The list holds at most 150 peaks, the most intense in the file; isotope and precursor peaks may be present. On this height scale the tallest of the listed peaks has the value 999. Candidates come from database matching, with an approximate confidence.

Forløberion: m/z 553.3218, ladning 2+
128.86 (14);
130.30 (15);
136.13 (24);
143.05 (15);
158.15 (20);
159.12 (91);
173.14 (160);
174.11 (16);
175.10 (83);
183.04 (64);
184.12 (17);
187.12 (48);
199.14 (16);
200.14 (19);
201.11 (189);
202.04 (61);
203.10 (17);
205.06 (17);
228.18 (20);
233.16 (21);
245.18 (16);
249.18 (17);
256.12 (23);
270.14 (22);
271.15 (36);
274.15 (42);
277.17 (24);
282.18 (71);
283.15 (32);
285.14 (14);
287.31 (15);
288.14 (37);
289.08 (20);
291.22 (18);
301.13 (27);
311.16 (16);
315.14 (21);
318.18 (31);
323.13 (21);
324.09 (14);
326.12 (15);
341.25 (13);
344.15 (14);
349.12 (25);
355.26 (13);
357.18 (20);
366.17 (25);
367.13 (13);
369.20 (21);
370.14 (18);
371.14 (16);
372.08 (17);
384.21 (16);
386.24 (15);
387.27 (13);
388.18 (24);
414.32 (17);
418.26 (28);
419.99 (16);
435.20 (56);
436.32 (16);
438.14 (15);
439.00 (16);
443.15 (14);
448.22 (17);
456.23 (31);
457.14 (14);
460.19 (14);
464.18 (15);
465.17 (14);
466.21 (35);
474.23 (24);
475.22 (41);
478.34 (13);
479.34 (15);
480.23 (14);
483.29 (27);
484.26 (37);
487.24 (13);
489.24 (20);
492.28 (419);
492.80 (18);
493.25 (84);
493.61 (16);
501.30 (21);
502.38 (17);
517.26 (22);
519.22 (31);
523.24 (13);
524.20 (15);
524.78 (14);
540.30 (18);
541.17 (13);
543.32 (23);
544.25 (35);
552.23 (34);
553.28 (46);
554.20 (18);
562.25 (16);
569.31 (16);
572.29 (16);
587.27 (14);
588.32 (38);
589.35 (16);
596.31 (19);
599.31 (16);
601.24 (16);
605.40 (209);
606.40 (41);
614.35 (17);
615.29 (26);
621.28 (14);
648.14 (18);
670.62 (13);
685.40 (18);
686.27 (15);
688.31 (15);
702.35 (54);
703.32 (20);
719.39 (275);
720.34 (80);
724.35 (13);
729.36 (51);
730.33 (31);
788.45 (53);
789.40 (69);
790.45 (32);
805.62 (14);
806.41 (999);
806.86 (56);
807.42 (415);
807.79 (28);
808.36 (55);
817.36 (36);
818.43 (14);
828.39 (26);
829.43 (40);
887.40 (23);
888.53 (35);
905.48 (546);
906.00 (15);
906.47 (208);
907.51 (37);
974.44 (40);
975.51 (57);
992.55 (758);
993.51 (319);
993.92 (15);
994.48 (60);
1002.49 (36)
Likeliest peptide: ISVSNLGFLR (0.99)
Chemical formula: C50H84N14O14; Theoretical neutral mass: 1104.6291 Da; Precursor error: -0.1 ppm; Cleavages seen: 9 of 9; Organism: Trichodesmium erythraeum; Neutral mass: 1104.629 Da; Stretches of unproven order: none
Ions assigned: y1 175.10, y2 288.14, y3 435.20, y4 492.28, y5 605.40, y6 719.39, y7 806.41, y8 905.48, y9 992.55, b2 201.11, b5 501.30, y2-H2O 270.14, y2-NH3 271.15, y3-NH3 418.26, y4-H2O 474.23, y4-NH3 475.22, y5-NH3 588.32, y6-NH3 702.35, y7-H2O 788.45, y7-NH3 789.40, y8-NH3 888.53, y9-NH3 975.51, b2-H2O 183.04, b3-H2O 282.18, b4-H2O 369.20, b5-H2O 483.29, b5-NH3 484.26, a2 173.14, y3 isotope 436.32, y5-NH3 isotope 589.35, y5 isotope 606.40, y6-NH3 isotope 703.32, y6 isotope 720.34, y9 isotope 993.51

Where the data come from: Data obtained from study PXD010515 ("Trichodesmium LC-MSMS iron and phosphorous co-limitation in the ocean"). The sample material stems from Trichodesmium erythraeum IMS101. Sample conditions: strain: IMS101. Digestion was done with trypsin. For these measurements the instrument was Orbitrap Fusion. MS2 resolution: low (0.5 m/z tolerance).